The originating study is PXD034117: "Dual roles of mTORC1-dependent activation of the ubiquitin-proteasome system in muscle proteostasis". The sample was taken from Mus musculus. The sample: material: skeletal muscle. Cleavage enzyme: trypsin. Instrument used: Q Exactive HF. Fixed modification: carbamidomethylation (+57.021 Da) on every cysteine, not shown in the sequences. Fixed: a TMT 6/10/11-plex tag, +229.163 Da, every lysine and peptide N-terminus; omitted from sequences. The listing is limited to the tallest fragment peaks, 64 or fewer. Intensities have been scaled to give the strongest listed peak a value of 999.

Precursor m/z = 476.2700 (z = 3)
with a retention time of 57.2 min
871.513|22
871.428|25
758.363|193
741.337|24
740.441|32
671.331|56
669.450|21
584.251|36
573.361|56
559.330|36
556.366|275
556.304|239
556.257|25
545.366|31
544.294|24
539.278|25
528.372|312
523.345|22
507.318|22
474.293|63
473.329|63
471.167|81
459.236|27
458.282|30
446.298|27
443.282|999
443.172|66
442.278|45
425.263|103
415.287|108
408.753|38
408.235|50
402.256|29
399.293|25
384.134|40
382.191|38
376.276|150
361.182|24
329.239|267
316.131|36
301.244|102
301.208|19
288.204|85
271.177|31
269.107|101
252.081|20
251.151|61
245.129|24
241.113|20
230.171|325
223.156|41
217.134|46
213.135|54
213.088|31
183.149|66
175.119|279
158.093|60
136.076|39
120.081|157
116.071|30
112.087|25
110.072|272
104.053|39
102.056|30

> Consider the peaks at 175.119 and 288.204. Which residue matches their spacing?
Gap: 113.085 | Match: leucine or isoleucine (L/I) | Residue mass: 113.084

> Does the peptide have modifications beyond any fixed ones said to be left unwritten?
Nope.

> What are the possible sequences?
VNILSDMHLR
Confidence: 90%
Could also be: nothing close

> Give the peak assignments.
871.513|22 b6
871.428|25 ?
758.363|193 y6
741.337|24 y6-17
740.441|32 ?
671.331|56 y5
669.450|21 b4
584.251|36 ?
573.361|56 ?
559.330|36 ?
556.366|275 b3
556.304|239 y4
556.257|25 ?
545.366|31 ?
544.294|24 ?
539.278|25 y4-17
528.372|312 a3
523.345|22 ?
507.318|22 ?
474.293|63 ?
473.329|63 ?
471.167|81 internal-SDMH
459.236|27 ?
458.282|30 ?
446.298|27 ?
443.282|999 b2
443.172|66 ?
442.278|45 ?
425.263|103 y3
415.287|108 a2
408.753|38 ?
408.235|50 y3-17
402.256|29 ?
399.293|25 ?
384.134|40 internal-DMH
382.191|38 internal-MHL
376.276|150 ?
361.182|24 ?
329.239|267 b1
316.131|36 ?
301.244|102 a1
301.208|19 ?
288.204|85 y2
271.177|31 y2-17
269.107|101 internal-MH
252.081|20 ?
251.151|61 internal-HL
245.129|24 ?
241.113|20 internal-MH-28
230.171|325 whole tag
223.156|41 internal-HL-28
217.134|46 ?
213.135|54 y3^2
213.088|31 ?
183.149|66 ?
175.119|279 y1
158.093|60 y1-17
136.076|39 ?
120.081|157 ?
116.071|30 ?
112.087|25 immonium R-17
110.072|272 immonium H
104.053|39 immonium M
102.056|30 ?

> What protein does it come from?
RNA-binding protein FXR1 (Fxr1, Q61584), residues 181 to 190.

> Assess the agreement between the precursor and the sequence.
m/z calculated: 476.2728. Resulting error: -5.8 ppm.

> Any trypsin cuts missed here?
The peptide contains none.